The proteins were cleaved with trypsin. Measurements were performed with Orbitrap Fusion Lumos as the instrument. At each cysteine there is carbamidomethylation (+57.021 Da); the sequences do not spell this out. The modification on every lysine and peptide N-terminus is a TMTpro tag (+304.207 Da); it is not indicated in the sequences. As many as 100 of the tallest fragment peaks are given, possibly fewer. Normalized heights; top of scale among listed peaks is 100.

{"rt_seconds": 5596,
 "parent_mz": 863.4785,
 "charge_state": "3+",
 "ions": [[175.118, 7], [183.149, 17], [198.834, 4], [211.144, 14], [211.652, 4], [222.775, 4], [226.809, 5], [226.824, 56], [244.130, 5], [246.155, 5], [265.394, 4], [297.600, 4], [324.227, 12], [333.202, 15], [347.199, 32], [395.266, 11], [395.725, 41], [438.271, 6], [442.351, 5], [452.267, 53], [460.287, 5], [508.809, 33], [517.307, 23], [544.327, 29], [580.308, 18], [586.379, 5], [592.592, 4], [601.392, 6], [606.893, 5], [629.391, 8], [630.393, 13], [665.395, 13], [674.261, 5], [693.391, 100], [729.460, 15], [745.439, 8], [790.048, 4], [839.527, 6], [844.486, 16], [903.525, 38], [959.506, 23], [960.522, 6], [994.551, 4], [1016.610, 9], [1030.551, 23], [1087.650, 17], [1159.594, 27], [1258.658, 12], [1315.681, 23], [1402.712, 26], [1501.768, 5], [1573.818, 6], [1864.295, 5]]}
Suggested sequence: AM(+15.99)GLPLLAVSGVEADDVIGTLAR - firm
Formula: C107[13C]7H195N27[15N]2O36S; Error: -3.1 ppm; Bonds covered: 18 of 22; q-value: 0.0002; Residues whose order the peaks leave open: A1-G3, P5-L6, T20-L21
Identified fragments:
y1+: 175.12
internal-LP-CO: 183.15
internal-LP: 211.14
internal-VSG: 244.13
y2+: 246.16
internal-LPL: 324.23
internal-PLLA: 395.27
y4+: 460.29
y5+: 517.31
b3+: 580.31
b4-CH4SO+: 629.39
y6+: 630.39
a4+: 665.40
b4+: 693.39
y7+: 729.46
b6-CH4SO+: 839.53
y8+: 844.49
b6+: 903.53
y9+: 959.51
b7+: 1016.61
y10+: 1030.55
b8+: 1087.65
y11+: 1159.59
y12+: 1258.66
y13+: 1315.68
y14+: 1402.71
y15+: 1501.77